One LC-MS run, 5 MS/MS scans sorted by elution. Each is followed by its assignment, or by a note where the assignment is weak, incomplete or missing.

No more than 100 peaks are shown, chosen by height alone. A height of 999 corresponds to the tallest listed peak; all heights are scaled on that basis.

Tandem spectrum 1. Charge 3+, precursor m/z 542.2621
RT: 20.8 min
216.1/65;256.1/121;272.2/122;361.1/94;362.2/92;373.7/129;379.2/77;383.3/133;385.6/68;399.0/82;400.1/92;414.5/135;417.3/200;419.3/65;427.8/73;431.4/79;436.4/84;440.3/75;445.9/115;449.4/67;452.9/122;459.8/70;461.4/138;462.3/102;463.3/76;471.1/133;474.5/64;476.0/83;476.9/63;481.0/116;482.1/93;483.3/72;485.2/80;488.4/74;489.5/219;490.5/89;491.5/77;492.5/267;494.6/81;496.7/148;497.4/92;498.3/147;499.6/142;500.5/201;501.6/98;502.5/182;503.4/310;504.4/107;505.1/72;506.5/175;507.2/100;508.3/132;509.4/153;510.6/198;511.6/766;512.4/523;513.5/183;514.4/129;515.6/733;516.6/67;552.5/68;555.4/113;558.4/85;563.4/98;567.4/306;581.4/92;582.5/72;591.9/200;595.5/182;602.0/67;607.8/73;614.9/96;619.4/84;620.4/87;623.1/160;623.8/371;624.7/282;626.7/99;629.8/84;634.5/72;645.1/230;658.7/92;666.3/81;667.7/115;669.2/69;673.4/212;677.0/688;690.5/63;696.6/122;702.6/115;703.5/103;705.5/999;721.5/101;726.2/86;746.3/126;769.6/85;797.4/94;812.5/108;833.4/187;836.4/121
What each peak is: no assignments
Matches: none found

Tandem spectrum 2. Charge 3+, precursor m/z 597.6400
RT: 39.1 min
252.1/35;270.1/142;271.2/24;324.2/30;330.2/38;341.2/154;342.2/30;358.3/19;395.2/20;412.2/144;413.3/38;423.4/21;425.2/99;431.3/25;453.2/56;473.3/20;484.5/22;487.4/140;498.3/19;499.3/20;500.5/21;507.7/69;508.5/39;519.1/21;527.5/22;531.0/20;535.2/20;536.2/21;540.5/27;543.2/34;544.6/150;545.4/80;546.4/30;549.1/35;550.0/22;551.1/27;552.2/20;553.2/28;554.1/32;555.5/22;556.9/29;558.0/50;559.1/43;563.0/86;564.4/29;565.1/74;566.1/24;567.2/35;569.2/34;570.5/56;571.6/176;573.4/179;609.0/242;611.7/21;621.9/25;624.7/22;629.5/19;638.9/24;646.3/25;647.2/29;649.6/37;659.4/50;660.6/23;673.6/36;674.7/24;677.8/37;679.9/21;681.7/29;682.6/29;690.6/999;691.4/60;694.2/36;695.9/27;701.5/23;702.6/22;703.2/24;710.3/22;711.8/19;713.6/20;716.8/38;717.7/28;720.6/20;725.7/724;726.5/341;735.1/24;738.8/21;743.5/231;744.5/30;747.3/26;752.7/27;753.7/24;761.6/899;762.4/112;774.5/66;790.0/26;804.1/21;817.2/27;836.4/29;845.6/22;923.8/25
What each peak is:
b2 270.1
b3 341.2
b4 412.2
y3 431.3
y8++ 487.4
y9++ or y15-H2O+++ 544.6
y10++ 573.4
y11++ 609.0
b6 646.3
y5 659.4
y5 isotope 660.6
y12++ 690.6
y13++ 725.7
y14++ 761.6
y6 774.5
Matches: {"[Formyl]-LQAAYAGDKADDIQKR": "very likely, 85%"}
Molecular formula: C76H123N23O27

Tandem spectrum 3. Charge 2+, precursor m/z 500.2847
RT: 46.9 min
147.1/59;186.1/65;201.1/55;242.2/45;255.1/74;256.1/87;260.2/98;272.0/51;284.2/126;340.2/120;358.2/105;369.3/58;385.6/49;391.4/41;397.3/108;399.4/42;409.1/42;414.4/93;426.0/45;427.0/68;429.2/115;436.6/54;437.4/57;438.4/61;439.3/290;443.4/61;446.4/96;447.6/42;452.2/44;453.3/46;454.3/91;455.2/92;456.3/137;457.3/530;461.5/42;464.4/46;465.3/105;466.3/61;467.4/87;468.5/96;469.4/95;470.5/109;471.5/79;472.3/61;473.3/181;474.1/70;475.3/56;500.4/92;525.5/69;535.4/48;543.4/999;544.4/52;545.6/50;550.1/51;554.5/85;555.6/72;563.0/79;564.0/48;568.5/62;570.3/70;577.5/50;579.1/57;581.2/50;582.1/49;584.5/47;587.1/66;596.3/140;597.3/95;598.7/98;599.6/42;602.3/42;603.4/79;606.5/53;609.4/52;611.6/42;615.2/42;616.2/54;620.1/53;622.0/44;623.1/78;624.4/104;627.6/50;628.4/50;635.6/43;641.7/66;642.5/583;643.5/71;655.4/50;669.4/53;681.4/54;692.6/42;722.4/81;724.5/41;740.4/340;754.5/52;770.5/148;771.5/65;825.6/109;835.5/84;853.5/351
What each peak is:
y1 147.1
y2 260.2
b4-H2O 340.2
b4 358.2
y7++ 414.4
y3-NH3 or a5 429.2
b5-H2O 439.3
y3 446.4
b5 457.3
y4 543.4
y4 isotope 544.4
b6 554.5
y5-H2O 624.4
y5 642.5
y5 isotope 643.5
b7-H2O 722.4
b7 740.4
y6 770.5
y6 isotope 771.5
a8 825.6
b8-H2O 835.5
b8 853.5
Matches: {"[Formyl]-GSGKVPWLK": "likely, 80%", "GS[Formyl]GKVPWLK": "long shot, 10%"}
The doubt is over which residue is modified.

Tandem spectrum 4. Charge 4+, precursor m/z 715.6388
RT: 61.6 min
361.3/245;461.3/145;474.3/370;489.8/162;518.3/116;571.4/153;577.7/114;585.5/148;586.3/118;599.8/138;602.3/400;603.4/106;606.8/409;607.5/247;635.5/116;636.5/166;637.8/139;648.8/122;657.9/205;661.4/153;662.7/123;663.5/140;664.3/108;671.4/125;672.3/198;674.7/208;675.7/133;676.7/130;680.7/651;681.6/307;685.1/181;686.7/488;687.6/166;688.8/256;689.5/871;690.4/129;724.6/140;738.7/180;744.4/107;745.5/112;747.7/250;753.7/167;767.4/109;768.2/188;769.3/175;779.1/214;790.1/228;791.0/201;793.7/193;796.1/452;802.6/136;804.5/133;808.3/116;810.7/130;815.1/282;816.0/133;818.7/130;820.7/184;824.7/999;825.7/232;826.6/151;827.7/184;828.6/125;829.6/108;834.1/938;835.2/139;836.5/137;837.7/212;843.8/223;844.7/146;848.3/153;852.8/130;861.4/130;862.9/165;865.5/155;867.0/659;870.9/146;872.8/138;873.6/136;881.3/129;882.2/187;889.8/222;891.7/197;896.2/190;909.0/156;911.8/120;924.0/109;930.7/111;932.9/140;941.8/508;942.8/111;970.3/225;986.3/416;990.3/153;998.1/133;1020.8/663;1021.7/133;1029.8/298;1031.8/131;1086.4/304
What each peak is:
y3 361.3
y4 474.3
y5 602.3
y5 isotope 603.4
y12++ 663.5
y6 689.5
y6 isotope 690.4
y14++ 767.4
b21+++ 796.1
y7 802.6
b14++ 824.7
b22+++ 834.1
b7 865.5
b23+++ 867.0
y17++ 941.8
b17++ 986.3
y18++ 998.1
b18++ 1029.8
b19++ 1086.4
Matches: {"KK[Carbamidomethyl]PDPLEIGYQAHLPPESLSQLVSR": "long shot, 20%", "K[Carbamidomethyl]KPDPLEIGYQAHLPPESLSQLVSR": "long shot, 15%", "KKPDPLE[Carbamidomethyl]IGYQAHLPPESLSQLVSR": "long shot, 15%", "KKPD[Carbamidomethyl]PLEIGYQAHLPPESLSQLVSR": "long shot, 10%"}
The doubt is over which residue is modified.

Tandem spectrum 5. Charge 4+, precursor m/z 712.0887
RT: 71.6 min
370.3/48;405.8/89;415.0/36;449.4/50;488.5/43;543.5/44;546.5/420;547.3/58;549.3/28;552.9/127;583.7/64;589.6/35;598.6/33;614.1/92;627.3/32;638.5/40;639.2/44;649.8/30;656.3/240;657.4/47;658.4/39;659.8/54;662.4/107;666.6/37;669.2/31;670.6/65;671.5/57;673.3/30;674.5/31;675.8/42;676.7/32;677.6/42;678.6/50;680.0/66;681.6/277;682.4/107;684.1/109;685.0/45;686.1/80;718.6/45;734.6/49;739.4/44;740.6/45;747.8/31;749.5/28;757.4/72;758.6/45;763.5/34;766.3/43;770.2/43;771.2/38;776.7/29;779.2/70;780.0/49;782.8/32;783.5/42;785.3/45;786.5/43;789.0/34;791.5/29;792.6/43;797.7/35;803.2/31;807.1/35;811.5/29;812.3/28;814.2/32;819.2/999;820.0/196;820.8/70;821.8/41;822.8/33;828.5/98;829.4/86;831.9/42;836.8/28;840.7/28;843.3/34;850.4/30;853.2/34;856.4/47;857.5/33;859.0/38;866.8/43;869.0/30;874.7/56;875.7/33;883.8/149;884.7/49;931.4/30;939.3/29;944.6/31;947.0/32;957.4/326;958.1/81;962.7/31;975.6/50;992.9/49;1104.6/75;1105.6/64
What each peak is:
b10++ 552.9
b6 656.3
b6 isotope 657.4
b7 757.4
y6 819.2
y22+++ 820.0
b8 828.5
b9-H2O 957.4
b9 975.6
b10 1104.6
b10 isotope 1105.6
Matches: {"IC[Carbamidomethyl]DPGLTAFEPEALGNLVEGMDFH[Carbamidomethyl]R": "long shot, 25%", "IC[Carbamidomethyl]DPGLTAFEPEALGNLVEGMD[Carbamidomethyl]FHR": "long shot, 10%"}
The doubt is over which residue is modified.

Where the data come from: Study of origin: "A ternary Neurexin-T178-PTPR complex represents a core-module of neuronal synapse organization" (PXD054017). Species listed for the study: Mus musculus and Rattus norvegicus. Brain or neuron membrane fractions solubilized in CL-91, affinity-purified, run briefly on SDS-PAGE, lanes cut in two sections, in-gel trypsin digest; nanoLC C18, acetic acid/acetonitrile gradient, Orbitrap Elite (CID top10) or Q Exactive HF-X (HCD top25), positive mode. Recorded for this sample: material: brain membrane fraction; treatment: affinity purification with anti-RTN4R; method: Orbitrap Elite, CID top10. Proteins were cut into peptides with trypsin. MS2 resolution: low (0.5 m/z tolerance).